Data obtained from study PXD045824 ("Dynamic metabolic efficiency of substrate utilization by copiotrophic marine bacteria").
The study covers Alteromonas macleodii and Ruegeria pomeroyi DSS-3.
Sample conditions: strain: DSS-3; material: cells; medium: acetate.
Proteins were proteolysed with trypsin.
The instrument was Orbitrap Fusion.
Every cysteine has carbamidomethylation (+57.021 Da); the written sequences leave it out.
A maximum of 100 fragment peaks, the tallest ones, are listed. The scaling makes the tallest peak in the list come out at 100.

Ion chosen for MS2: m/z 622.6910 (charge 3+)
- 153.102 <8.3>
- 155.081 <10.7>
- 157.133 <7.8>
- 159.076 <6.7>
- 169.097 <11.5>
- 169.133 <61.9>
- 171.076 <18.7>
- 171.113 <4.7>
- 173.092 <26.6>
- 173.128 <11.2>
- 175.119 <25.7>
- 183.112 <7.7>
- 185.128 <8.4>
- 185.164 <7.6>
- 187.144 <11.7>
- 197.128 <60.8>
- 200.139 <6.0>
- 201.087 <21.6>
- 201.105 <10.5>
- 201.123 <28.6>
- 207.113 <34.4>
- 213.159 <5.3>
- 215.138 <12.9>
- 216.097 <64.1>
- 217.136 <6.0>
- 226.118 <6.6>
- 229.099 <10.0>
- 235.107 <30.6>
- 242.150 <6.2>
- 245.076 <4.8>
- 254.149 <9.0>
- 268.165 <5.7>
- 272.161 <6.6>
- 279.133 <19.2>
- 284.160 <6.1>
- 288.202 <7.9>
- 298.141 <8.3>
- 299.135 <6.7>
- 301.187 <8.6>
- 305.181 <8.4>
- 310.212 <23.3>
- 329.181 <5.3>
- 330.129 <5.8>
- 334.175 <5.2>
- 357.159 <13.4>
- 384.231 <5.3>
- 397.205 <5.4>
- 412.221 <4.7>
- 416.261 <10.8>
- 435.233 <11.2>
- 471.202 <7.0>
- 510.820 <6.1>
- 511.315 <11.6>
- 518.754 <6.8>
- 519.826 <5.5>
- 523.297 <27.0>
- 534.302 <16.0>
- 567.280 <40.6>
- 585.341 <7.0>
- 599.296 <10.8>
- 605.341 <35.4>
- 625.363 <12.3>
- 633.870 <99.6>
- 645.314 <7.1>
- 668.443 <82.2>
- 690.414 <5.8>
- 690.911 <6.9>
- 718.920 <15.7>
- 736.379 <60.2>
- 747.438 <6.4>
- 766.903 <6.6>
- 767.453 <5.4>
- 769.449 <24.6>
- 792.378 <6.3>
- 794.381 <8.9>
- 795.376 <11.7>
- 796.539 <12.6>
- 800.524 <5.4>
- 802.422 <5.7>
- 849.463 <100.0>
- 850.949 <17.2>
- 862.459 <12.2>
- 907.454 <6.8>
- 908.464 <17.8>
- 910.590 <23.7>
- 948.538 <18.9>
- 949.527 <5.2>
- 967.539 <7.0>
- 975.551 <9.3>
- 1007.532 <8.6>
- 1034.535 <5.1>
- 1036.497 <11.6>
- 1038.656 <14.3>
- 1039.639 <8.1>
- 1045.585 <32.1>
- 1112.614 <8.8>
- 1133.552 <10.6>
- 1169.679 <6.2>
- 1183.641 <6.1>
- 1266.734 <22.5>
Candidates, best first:
1) SGALTGLPMQNKPGLILR (prob. 0.99)
Mods: none | Molecular formula: C82H144N24O23S | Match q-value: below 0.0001 | From protein: Fructosyl-amino acid oxidase, putative (SPO1303, Q5LTV9) | Protein's organism: Ruegeria pomeroyi | Residues whose order the peaks leave open: S1-A3, P13-I16
Peak annotations: [(633.870, "y11++"), (668.443, "y6"), (216.097, "b3"), (175.119, "y1"), (769.449, "y14++"), (910.590, "y8"), (1266.734, "y11"), (718.920, "y13++"), (357.159, "int PMQ"), (796.539, "y7"), (625.363, "y11-NH3++"), (511.315, "y9-NH3++"), (599.296, "int PMQNK"), (254.149, "int LTG-H2O"), (301.187, "a4"), (288.202, "y2"), (585.341, "y10++"), (471.202, "int PMQN"), (690.911, "y12++ M+1"), (272.161, "int LTG"), (242.150, "int GAL"), (1169.679, "y10"), (690.414, "y12++"), (268.165, "int GLP"), (519.826, "y9++"), (329.181, "b4"), (412.221, "b5-H2O")]